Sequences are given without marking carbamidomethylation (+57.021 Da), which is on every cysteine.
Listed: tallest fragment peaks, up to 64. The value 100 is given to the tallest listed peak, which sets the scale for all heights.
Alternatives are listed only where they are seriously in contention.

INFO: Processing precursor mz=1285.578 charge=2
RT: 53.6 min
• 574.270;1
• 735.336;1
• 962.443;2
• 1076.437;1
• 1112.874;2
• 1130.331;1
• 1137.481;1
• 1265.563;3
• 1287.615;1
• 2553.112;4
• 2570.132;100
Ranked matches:
- SVIM[Oxidation]CGVAQEDVSENQEEFGPTK (60%)
Precursor neutral mass: 2569.141 Da
Annotated peaks: 1265.563: y11, 962.443: b9, 2570.132: prec

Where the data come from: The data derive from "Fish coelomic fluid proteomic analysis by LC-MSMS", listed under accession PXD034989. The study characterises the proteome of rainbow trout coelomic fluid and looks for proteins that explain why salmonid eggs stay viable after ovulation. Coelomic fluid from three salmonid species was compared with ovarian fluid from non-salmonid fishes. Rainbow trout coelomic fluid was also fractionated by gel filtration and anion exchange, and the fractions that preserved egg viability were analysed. Cleavage enzyme: trypsin. The peptides were measured on timsTOF Pro.